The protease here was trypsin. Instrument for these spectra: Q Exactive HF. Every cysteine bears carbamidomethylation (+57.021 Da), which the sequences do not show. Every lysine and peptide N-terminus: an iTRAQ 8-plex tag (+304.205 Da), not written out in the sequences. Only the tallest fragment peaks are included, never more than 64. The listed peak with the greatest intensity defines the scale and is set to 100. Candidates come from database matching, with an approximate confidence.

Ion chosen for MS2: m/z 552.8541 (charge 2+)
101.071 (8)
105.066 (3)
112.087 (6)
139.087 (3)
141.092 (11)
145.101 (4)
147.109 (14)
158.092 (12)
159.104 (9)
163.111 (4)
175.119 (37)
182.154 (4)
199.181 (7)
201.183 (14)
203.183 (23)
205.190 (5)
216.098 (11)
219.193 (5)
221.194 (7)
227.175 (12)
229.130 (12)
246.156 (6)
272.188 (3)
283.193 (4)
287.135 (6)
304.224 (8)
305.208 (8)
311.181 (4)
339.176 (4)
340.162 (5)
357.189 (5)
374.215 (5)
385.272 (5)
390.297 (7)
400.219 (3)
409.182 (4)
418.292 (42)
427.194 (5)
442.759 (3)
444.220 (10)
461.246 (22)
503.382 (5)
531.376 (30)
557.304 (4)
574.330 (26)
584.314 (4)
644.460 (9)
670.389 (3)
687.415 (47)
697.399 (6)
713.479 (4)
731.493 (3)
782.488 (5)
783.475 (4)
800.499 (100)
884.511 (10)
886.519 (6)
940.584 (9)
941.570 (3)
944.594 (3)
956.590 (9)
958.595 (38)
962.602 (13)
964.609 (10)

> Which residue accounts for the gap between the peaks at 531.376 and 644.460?
The two peaks differ by 113.084; this matches leucine or isoleucine (L/I), residue mass 113.084.

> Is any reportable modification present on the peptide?
None.

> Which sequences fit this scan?
ILLSQAR
Estimated confidence: firm, 99%
Other contenders: -

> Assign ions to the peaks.
101.071 = Imm-Q; 112.087 = Imm-R-NH3; 158.092 = y1-NH3; 175.119 = y1; 199.181 = int LL-CO; 216.098 = int SQ; 227.175 = int LL; 229.130 = y2-NH3; 246.156 = y2; 287.135 = int SQA; 357.189 = y3-NH3; 374.215 = y3; 390.297 = a1; 400.219 = int LSQA; 418.292 = b1; 444.220 = y4-NH3; 461.246 = y4; 503.382 = a2; 531.376 = b2; 557.304 = y5-NH3; 574.330 = y5; 644.460 = b3; 670.389 = y6-NH3; 687.415 = y6; 713.479 = b4-H2O; 731.493 = b4

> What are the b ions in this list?
b1, b2, b3 and b4.

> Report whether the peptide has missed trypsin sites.
None present.

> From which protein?
KAT8 regulatory NSL complex subunit 1 like (KANSL1L, A0A452G369), residues 233 to 239 (not unique: other genes encoding it, 1).

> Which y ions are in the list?
y1, y2, y3, y4, y5 and y6.